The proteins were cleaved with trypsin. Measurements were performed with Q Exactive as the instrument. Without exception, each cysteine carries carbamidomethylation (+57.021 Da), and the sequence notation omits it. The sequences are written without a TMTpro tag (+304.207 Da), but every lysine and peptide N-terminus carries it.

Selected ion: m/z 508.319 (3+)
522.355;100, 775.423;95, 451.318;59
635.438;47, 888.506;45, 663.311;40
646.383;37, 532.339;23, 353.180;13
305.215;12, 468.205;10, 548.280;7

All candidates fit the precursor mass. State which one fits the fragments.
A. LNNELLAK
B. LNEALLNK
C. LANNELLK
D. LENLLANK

A, i.e. LNNELLAK.

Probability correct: 99%
Peaks accounted for:
- 522.355: y(2)
- 775.423: b(4)
- 451.318: y(1)
- 635.438: y(3)
- 888.506: b(5)
- 646.383: b(3)
- 532.339: b(2)
- 305.215: cleaved tag